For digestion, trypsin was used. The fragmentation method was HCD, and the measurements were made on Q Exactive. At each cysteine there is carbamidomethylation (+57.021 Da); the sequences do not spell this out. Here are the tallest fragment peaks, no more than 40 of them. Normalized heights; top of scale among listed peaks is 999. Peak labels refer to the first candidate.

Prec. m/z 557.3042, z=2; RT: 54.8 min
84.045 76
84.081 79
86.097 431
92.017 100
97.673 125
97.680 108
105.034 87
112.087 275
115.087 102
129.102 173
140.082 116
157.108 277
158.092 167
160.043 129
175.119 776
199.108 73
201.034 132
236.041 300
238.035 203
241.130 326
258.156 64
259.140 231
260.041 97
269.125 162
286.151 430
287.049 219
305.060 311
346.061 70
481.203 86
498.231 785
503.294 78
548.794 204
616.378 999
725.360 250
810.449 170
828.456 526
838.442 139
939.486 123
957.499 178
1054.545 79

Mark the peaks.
{"y6": 616.38, "b4": 498.23, "y1": 175.12, "y8": 828.46, "L/I immonium": 86.10, "b2": 286.15, "y1-H2O": 157.11, "R-NH3 immonium": 112.09, "b7": 725.36, "y2-NH3": 259.14, "prec-NH3^2": 548.79, "y9": 957.50, "y8-H2O": 810.45, "y1-NH3": 158.09, "b2-NH3": 269.13, "b8": 838.44, "b9": 939.49, "b4-NH3": 481.20, "y5": 503.29, "E-H2O immonium": 84.05, "a2": 258.16}

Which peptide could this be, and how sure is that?
* REPDLGGITR (confidence 0.99)

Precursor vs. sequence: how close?
theoretical_mz=557.3042; error=0.0 ppm.